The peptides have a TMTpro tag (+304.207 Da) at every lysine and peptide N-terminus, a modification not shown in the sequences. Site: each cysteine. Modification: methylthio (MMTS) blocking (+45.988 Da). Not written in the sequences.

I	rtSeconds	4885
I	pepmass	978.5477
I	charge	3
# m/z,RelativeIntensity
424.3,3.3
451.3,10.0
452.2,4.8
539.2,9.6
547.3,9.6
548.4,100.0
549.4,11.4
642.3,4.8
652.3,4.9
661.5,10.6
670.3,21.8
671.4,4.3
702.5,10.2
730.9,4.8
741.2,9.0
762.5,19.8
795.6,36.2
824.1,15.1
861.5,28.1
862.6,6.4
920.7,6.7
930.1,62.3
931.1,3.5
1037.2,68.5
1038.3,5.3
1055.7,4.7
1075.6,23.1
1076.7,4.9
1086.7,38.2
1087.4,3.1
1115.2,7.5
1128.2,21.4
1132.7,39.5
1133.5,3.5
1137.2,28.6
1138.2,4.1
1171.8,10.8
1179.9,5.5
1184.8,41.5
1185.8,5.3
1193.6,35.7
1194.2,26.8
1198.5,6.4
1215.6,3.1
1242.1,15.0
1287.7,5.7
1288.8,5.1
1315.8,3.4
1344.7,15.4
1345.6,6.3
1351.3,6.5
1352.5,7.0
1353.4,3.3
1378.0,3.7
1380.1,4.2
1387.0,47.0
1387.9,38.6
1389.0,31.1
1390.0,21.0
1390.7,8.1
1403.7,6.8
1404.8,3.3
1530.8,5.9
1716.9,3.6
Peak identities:
  451.3 y1 +K
  548.4 y2 +P
  661.5 y3 +L
  762.5 y4 +T
  861.5 y5 +V
  1075.6 y7 +VD
  1287.7 y9 +PD
  1344.7 y10 +G
  1530.8 y12 +GE
  1055.7 y14++ +FK
  1132.7 y16++ +PG
  539.2 b2 +FS
  670.3 b3 +M
  1403.7 b7
  702.5 b7++
  730.9 b8++ +G
  795.6 b9++ +E
  824.1 b10++ +G
  930.1 b12++ +PD
  1037.2 b14++ +VD
  1086.7 b15++ +V
  1137.2 b16++ +T
  1193.6 b17++ +L
  652.3 b3-H2O
  1128.2 b16-H2O++
  1184.8 b17-H2O++
  424.3 a1
  642.3 a3
  1242.1 b18++ or y18++
  549.4 y2 isotope
  671.4 b3 isotope
  862.6 y5 isotope
  1076.7 y7 isotope
  1288.8 y9 isotope
  1345.6 y10 isotope
  1404.8 b7 isotope
Match: FSMPGFKGEGPDVDVTLPK
Conf.: confident
Next best: none
Mass error: +0.8 ppm; Share of listed intensity explained: 71%; Backbone bonds with an ion: 13 of 18; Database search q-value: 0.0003; Species: Homo sapiens; Observed mass: 2932.621 Da; Order not fixed by the main ion series: F1-S2, P4-G5, F6-K7, P11-D12, V13-D14

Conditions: Origin (species): Homo sapiens. Peptides were generated by digestion with trypsin. The spectra come from Orbitrap Fusion Lumos, and fragmentation was by CID. Fragment masses are of low resolution, good to about 0.5 m/z.